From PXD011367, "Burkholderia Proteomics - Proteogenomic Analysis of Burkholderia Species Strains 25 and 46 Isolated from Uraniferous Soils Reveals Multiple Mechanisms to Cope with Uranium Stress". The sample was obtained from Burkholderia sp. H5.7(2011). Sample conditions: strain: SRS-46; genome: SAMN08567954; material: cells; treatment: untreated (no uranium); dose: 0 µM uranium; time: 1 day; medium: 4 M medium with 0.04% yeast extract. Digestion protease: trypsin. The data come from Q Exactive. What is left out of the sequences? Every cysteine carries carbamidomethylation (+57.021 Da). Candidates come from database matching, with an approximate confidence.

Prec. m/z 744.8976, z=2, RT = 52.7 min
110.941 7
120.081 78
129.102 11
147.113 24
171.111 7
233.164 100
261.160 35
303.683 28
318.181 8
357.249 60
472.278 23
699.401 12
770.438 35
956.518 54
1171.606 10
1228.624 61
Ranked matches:
* FLGSQWANLDPLK, probability 99%
Modifications: none
Formula: C70H105N17O19
Intensity explained: 94%
Backbone bonds with an ion: 8 of 12
Assignments:
- imm F, 120.081
- y1-H2O, 129.102
- y1, 147.113
- LG internal, 171.111
- a2, 233.164
- b2, 261.160
- b3, 318.181
- y3, 357.249
- y4, 472.278
- y6, 699.401
- y7, 770.438
- y8, 956.518
- y10, 1171.606
- y11, 1228.624